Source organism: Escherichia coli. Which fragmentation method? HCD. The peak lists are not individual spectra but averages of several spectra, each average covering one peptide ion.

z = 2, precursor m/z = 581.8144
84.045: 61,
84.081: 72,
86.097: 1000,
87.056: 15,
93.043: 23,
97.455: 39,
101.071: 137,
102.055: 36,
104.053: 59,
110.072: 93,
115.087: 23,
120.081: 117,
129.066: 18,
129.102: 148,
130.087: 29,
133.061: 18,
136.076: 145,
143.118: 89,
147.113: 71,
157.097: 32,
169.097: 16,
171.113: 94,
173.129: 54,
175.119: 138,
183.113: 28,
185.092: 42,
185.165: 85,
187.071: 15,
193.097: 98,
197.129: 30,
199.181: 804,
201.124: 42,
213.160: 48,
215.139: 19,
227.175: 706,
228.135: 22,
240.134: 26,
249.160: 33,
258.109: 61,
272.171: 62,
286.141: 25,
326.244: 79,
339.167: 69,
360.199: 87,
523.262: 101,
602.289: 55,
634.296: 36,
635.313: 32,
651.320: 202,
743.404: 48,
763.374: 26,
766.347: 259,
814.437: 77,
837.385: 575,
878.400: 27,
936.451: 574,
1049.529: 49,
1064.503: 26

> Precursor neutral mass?
1161.614 Da, found by subtracting 1.00728 from the m/z and multiplying the difference by 2.

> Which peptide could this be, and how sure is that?
LLVADQYGQR
Confidence in the match: 0.99

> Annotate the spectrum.
mz,ion
84.045,imm(Q-NH3)
86.097,imm(L/I)
101.071,imm(Q)
136.076,imm(Y)
143.118,internal VA-CO
171.113,internal VA
175.119,y1
185.165,internal LV-CO
187.071,internal AD
199.181,a2
213.160,internal LV
227.175,b2
286.141,internal VAD
326.244,b3
360.199,y3
523.262,y4
634.296,y5-NH3
651.320,y5
766.347,y6
837.385,y7
936.451,y8
1049.529,y9